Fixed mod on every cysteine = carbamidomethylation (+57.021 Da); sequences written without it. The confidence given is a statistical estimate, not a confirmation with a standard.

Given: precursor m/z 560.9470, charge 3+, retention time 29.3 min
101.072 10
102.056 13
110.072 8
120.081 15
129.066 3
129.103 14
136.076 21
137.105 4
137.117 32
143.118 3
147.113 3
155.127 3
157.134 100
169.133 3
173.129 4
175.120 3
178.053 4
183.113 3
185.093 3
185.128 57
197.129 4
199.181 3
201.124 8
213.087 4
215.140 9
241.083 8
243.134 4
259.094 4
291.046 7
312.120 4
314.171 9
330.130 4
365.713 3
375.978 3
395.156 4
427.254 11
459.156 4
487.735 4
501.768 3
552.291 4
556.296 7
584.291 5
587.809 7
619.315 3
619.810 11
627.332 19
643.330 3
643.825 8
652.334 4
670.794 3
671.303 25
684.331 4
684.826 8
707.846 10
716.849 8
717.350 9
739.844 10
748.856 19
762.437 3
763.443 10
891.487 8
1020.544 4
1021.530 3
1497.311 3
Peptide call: ALEEAM(ox)EQK(+8)AELER(+10)
Match probability: 99%
Elemental formula: C56[13C]12H115N13[15N]6O27S | Calculated monoisotopic mass: 1679.8155 Da | Mass error: +2.2 ppm | Source protein: Myosin-9 (MYH9, P35579) | Residues: 1484-1497 | Order not fixed by the main ion series: A1-L2, E7-Q8
Annotated peaks: immonium Q 101.072 | immonium E 102.056 | a2 157.134 | b2 185.128 | internal LE-CO 215.140 | internal EE-H2O 241.083 | internal LE 243.134 | internal EE 259.094 | internal EEA-H2O 312.120 | b3 314.171 | internal EEA 330.130 | y3 427.254 | y8-H2O++ 501.768 | y9-CH4SO++ 552.291 | y4 556.296 | y9++ 584.291 | y10-CH4SO++ 587.809 | y10++ 619.810 | y5 627.332 | b12++ 684.331 | b13-H2O++ 739.844 | b13++ 748.856 | y6 763.443 | y8 1020.544

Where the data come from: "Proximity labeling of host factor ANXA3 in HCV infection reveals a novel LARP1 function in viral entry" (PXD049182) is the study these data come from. Experimental condition: organism: Homo sapiens; hepatitis C virus; strain: Huh7.5; material: cell lysate streptavidin pull-down; extract: biotinylated proteins, streptavidin enrichment, in-gel trypsin digest. Enzyme: trypsin. MS/MS on Q Exactive, fragmentation by HCD.